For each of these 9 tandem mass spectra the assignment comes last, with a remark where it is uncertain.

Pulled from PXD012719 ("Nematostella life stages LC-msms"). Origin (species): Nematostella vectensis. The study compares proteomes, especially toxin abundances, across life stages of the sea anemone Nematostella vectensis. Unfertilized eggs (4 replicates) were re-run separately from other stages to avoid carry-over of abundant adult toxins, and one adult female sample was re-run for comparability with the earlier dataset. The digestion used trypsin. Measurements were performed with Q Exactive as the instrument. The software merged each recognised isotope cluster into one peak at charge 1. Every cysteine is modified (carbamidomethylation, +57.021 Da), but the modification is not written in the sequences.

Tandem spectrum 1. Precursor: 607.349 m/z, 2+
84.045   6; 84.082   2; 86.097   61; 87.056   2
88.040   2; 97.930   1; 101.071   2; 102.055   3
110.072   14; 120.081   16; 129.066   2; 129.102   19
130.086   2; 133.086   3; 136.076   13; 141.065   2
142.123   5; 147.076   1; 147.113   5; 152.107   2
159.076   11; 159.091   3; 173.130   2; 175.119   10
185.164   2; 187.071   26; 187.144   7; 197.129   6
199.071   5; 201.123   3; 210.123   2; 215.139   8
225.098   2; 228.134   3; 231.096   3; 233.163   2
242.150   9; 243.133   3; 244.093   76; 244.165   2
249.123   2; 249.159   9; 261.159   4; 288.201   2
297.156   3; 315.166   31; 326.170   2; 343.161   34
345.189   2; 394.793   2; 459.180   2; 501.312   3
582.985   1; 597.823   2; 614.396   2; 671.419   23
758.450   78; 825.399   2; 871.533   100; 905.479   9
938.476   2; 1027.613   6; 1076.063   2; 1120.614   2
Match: DAGVISGLNVLR (almost certain, 99%)
Molecular formula: C52H92N16O17
Calculated mass: 1212.6826 Da
Matched intensity: 71%
Measured neutral mass: 1212.683 Da
Residues whose order the peaks leave open: D1-A2, N9-V10
Identified fragments:
* 175.119 = y1+ +R
* 288.201 = y2+ +L
* 501.312 = y4+ +NV
* 614.396 = y5+ +L
* 671.419 = y6+ +G
* 758.450 = y7+ +S
* 871.533 = y8+ +I
* 1027.613 = y10+ +GV
* 187.071 = b2+ +DA
* 244.093 = b3+ +G
* 343.161 = b4+ +V
* 88.040 = a1+
* 159.076 = a2+
* 315.166 = a4+
* 101.071 = int AG-CO
* 129.066 = int AG
* 173.130 = int IS-CO
* 201.123 = int IS
* 228.134 = int LN
* 86.097 = imm(L/I)
* 87.056 = imm(N)

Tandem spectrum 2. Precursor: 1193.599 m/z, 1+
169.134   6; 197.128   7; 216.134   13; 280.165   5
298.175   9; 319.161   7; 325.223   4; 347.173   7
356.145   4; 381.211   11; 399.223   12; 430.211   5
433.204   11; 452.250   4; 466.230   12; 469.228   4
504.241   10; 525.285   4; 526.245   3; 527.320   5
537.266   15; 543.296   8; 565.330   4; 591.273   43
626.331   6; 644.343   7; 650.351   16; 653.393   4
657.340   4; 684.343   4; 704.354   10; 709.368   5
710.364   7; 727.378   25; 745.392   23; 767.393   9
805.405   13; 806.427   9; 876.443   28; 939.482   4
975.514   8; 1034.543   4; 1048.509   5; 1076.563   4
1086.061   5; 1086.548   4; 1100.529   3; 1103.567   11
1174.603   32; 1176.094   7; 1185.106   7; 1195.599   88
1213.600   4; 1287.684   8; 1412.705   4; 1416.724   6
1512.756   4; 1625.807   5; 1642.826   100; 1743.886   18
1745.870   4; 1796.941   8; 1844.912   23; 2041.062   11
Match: GMAGAGVLAGFDK (highly likely, 90%)
Molecular formula: C52H84N14O16S
Calculated mass: 1192.5910 Da
Matched intensity: 9%
Measured neutral mass: 1192.592 Da
Residues whose order the peaks leave open: G1-V7, G10-K13
Identified fragments:
* 466.230 = y4+
* 537.266 = y5+ +A
* 650.351 = y6+ +L
* 657.340 = b8+
* 526.245 = b7-H2O+
* 710.364 = b9-H2O+
* 767.393 = b10-H2O+

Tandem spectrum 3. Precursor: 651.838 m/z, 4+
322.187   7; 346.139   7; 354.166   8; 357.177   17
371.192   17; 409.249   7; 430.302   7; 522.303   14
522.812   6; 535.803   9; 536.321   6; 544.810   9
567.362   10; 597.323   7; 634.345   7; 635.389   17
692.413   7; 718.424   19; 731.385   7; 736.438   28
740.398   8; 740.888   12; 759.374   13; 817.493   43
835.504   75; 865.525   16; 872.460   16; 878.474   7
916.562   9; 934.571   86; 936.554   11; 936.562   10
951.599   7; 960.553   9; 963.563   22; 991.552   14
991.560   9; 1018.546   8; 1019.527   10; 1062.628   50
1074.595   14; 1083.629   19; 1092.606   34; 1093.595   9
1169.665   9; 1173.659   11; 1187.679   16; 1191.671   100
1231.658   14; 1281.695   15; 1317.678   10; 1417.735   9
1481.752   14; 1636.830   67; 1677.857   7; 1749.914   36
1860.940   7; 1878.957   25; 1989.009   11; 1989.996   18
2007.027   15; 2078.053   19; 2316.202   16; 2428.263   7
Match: NIADLAQEIGVYSHELELYGNKK (highly likely, 90%)
Molecular formula: C116H182N30O38
Calculated mass: 2603.3231 Da
Matched intensity: 21%
Measured neutral mass: 2603.323 Da
Residues whose order the peaks leave open: N1-L5, G10-Y12, S13-H14, L16-K23
Identified fragments:
* 322.187 = y8+++
* 1093.595 = y9+ +E
* 1317.678 = y11+ +SH
* 1636.830 = y14+ +GVY
* 1749.914 = y15+ +I
* 1878.957 = y16+ +E
* 2007.027 = y17+ +Q
* 2078.053 = y18+ +A
* 1860.940 = y16-H2O+
* 1989.009 = y17-H2O+
* 1989.996 = y17-NH3+
* 371.192 = int QEI

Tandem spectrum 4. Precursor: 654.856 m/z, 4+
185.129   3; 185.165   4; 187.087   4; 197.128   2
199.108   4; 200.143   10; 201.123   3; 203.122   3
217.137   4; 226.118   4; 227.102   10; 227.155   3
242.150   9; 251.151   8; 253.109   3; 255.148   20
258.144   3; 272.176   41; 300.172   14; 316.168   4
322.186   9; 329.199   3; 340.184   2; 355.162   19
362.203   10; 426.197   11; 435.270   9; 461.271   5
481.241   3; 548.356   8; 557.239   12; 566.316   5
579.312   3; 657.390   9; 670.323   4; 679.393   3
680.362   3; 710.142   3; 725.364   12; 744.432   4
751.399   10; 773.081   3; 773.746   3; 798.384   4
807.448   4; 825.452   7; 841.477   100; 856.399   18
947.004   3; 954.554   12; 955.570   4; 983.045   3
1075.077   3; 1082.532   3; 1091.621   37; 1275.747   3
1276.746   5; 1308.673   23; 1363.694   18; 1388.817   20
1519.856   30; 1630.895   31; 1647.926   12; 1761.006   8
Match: WLPAGEAMLQMIAIHLPSPVVSQK (almost certain, 99%)
Molecular formula: C120H194N30O31S2
Calculated mass: 2615.3968 Da
Matched intensity: 72%
Measured neutral mass: 2615.395 Da
Residues whose order the peaks leave open: W1-L2, P3-A4, G5-A7, A13-I14, P19-V20, S22-K24
Identified fragments:
* 362.203 = y3+ +SQK
* 461.271 = y4+ +V
* 657.390 = y6+ +PV
* 329.199 = y6++
* 744.432 = y7+ +S
* 841.477 = y8+ +P
* 954.554 = y9+ +L
* 1091.621 = y10+ +H
* 1275.747 = y12+ +AI
* 1388.817 = y13+ +I
* 1519.856 = y14+ +M
* 1647.926 = y15+ +Q
* 1761.006 = y16+ +L
* 1075.077 = y20++
* 773.081 = y22+++ +PA
* 300.172 = b2+ +WL
* 725.364 = b7+
* 856.399 = b8+ +M
* 258.144 = y2-NH3+
* 1630.895 = y15-NH3+
* 272.176 = a2+
* 185.129 = int IA
* 197.128 = int PV
* 226.118 = int PAG
* 242.150 = int LQ
* 251.151 = int IH
* 316.168 = int AML
* 322.186 = int AIH
* 355.162 = int PAGE
* 426.197 = int PAGEA
* 435.270 = int IAIH
* 557.239 = int PAGEAM

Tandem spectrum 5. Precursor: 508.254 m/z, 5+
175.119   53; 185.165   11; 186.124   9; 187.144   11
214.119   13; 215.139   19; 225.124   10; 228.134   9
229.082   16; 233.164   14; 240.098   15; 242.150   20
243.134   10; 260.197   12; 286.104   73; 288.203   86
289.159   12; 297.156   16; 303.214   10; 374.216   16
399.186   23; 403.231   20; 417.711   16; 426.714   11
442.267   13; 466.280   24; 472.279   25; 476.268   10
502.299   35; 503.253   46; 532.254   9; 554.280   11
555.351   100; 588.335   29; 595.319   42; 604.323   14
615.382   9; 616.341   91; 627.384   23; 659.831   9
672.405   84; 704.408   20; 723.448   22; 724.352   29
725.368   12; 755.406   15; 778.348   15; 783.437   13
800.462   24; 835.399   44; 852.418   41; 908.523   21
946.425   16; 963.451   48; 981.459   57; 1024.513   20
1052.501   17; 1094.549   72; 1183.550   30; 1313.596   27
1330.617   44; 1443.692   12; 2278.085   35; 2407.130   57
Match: LQQFFNHHMFILEQEEYKR (almost certain, 99%)
Molecular formula: C117H169N31O31S
Calculated mass: 2536.2321 Da
Matched intensity: 44%
Measured neutral mass: 2536.234 Da
Residues whose order the peaks leave open: L1-Q2, Q3-H8
Identified fragments:
* 175.119 = y1+ +R
* 303.214 = y2+ +K
* 466.280 = y3+ +Y
* 595.319 = y4+ +E
* 724.352 = y5+ +E
* 852.418 = y6+ +Q
* 426.714 = y6++
* 981.459 = y7+ +E
* 1094.549 = y8+ +L
* 604.323 = y9++ +I
* 242.150 = b2+ +LQ
* 1052.501 = b8+
* 1183.550 = b9+ +M
* 1330.617 = b10+ +F
* 1443.692 = b11+ +I
* 289.159 = y4-H2O++
* 835.399 = y6-NH3+
* 417.711 = y6-H2O++
* 963.451 = y7-H2O+
* 2278.085 = y17-H2O+
* 2407.130 = y18-NH3+
* 225.124 = b2-NH3+
* 1313.596 = b10-NH3+
* 1024.513 = a8+
* 215.139 = int LE-CO
* 243.134 = int LE

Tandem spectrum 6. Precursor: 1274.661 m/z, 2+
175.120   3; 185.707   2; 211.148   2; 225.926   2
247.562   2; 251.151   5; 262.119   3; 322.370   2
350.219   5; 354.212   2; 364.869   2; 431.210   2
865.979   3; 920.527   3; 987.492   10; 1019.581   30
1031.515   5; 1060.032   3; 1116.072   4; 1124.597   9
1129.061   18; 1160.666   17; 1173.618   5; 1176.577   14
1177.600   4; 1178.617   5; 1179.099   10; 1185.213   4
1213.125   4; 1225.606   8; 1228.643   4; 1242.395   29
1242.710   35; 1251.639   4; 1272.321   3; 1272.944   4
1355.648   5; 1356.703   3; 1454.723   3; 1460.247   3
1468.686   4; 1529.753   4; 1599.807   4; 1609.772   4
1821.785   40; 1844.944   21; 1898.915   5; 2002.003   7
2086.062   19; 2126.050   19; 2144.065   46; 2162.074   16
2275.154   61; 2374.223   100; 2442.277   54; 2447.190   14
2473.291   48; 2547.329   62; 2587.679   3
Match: KGPAPLNLEVPEHSFLDESTLVVG (highly likely, 85%)
Molecular formula: C115H182N28O37
Calculated mass: 2547.3221 Da
Matched intensity: 47%
Measured neutral mass: 2547.307 Da
Residues whose order the peaks leave open: K1-A4, P5-E9, P11-D17, S19-T20
Identified fragments:
* 1529.753 = y14+
* 354.212 = b4+
* 920.527 = b9+
* 1019.581 = b10+ +V
* 1844.944 = b17+
* 987.492 = b18++ +E
* 2162.074 = b20+ +ST
* 2275.154 = b21+ +L
* 2374.223 = b22+ +V
* 2473.291 = b23+ +V
* 1228.643 = b12-NH3+
* 1599.807 = b15-NH3+
* 2144.065 = b20-H2O+
* 1129.061 = b21-H2O++
* 1178.617 = b22-H2O++
* 1179.099 = b22-NH3++
* 431.210 = int ESTL

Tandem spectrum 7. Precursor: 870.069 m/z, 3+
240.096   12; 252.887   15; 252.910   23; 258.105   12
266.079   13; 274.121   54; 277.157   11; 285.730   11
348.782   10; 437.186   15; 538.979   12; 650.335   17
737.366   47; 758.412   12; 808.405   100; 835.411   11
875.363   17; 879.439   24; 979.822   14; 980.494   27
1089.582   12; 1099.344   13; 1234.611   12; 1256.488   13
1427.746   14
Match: LCYVALDFEQEMETAASSSSLEK (about even, 50%); or LCYVALDFEQEMQTAASSSSLEK picked at isotope +1 (about even, 40%)
Measured neutral mass: 2607.185 Da
Identified fragments (best match):
* 650.335 = y6+
* 737.366 = y7+ +S
* 808.405 = y8+ +A
* 879.439 = y9+ +A
* 980.494 = y10+ +T
* 274.121 = b2+ +LC
* 437.186 = b3+ +Y
* 835.411 = b7+

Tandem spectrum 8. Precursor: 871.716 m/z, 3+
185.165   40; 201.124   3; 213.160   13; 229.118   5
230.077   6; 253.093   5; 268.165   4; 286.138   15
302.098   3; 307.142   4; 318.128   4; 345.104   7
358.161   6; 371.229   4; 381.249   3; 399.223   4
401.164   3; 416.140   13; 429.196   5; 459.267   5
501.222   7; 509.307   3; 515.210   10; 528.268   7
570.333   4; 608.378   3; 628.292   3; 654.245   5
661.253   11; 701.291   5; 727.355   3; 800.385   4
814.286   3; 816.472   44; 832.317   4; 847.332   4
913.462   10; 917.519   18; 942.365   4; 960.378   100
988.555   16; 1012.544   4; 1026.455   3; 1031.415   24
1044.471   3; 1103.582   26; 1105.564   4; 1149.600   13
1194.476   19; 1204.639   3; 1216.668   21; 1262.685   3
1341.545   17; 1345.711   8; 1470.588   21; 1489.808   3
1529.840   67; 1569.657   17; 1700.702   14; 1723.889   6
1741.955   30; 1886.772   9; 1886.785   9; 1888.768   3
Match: VINDDAVWMVEFYAP(ox)WCGHCK (highly likely, 85%); or VINDDAVWMVEFYAPW(ox)CGHCK (less likely, 10%)
Molecular formula: C118H165N29O33S3
Calculated mass: 2612.1287 Da
Matched intensity: 50%
Measured neutral mass: 2612.126 Da
Residues whose order the peaks leave open: V1-I2, N3-A6, G18-H19, C20-K21
Identified fragments (best match):
* 307.142 = y2+ +CK
* 501.222 = y4+ +GH
* 661.253 = y5+ +C
* 847.332 = y6+ +W
* 960.378 = y7+ +P(ox)
* 1031.415 = y8+ +A
* 1194.476 = y9+ +Y
* 1341.545 = y10+ +F
* 1470.588 = y11+ +E
* 1569.657 = y12+ +V
* 1700.702 = y13+ +M
* 1886.785 = y14+ +W
* 213.160 = b2+ +VI
* 628.292 = b6+
* 727.355 = b7+ +V
* 1044.471 = b9+ +WM
* 185.165 = a2+
* 201.124 = int VE-CO
* 229.118 = int VE
* 230.077 = int ND
* 286.138 = int DAV
* 302.098 = int DDA
* 318.128 = int WM
* 345.104 = int NDD
* 401.164 = int DDAV
* 416.140 = int NDDA
* 654.245 = int P(ox)WCGH

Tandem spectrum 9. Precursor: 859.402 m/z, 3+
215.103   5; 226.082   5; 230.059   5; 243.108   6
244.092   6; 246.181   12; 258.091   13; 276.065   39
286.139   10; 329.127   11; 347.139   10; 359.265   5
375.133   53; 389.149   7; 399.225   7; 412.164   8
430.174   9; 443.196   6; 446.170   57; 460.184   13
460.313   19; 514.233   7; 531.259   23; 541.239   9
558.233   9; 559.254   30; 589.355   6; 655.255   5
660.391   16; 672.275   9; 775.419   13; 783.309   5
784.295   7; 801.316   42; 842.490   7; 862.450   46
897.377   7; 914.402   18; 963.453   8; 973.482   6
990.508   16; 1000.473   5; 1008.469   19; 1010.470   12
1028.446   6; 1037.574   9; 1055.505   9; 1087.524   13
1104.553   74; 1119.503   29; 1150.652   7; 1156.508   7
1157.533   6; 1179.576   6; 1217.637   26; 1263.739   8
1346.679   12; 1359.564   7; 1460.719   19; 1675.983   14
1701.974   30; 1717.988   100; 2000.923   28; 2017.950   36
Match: CDVALPCATQNEINQSDAETLVK (almost certain, 99%)
Molecular formula: C105H174N30O41S2
Calculated mass: 2575.1894 Da
Matched intensity: 62%
Measured neutral mass: 2575.184 Da
Residues whose order the peaks leave open: C1-D2, P6-Q10, V22-K23
Identified fragments:
* 246.181 = y2+ +VK
* 359.265 = y3+ +L
* 460.313 = y4+ +T
* 589.355 = y5+ +E
* 660.391 = y6+ +A
* 775.419 = y7+ +D
* 862.450 = y8+ +S
* 990.508 = y9+ +Q
* 1104.553 = y10+ +N
* 1217.637 = y11+ +I
* 1346.679 = y12+ +E
* 1460.719 = y13+ +N
* 2017.950 = y18+
* 276.065 = b2+ +CD
* 375.133 = b3+ +V
* 446.170 = b4+ +A
* 559.254 = b5+ +L
* 1359.564 = b12+
* 973.482 = y9-NH3+
* 1087.524 = y10-NH3+
* 2000.923 = y18-NH3+
* 1000.473 = y18-H2O++
* 541.239 = b5-H2O+
* 347.139 = a3+
* 531.259 = a5+
* 215.103 = int DV
* 226.082 = int NE-H2O
* 243.108 = int QN
* 244.092 = int NE
* 258.091 = int PC
* 286.139 = int DVA
* 329.127 = int PCA
* 399.225 = int DVAL
* 430.174 = int PCAT
* 558.233 = int PCATQ
* 672.275 = int PCATQN